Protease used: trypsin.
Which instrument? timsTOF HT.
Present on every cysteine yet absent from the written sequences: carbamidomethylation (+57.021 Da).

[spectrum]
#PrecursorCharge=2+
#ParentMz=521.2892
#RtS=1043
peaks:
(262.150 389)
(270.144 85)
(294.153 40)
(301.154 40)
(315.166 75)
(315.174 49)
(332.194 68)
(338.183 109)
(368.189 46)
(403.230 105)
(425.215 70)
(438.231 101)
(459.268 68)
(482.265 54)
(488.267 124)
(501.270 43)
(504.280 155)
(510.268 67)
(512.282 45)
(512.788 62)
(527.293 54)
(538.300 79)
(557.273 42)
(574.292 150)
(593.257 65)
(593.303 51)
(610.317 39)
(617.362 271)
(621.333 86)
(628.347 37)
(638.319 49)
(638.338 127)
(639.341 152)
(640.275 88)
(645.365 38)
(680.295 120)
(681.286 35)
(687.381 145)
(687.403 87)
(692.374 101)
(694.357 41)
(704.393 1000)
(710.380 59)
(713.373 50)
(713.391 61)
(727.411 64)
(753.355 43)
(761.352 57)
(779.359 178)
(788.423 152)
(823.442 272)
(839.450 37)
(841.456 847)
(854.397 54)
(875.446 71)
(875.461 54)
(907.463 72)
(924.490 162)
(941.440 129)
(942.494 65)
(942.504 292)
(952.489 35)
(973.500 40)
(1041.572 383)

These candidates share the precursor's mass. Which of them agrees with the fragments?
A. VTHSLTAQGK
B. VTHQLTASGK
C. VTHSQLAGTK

Answer: A (VTHSLTAQGK). Count of matched b and y ions: 12 for A, 4 for B and 6 for C.

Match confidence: almost certain
Matched peaks: {"int TAQ": 301.15, "y3-NH3": 315.17, "y3": 332.19, "b3": 338.18, "y4": 403.23, "b4": 425.22, "y5": 504.28, "parent-H2O++": 512.28, "b5": 538.30, "y6": 617.36, "b6-H2O": 621.33, "b6": 639.34, "b7-H2O": 692.37, "y7": 704.39, "b7": 710.38, "y8-H2O": 823.44, "y8": 841.46, "y9-H2O": 924.49, "y9": 942.50, "parent": 1041.57}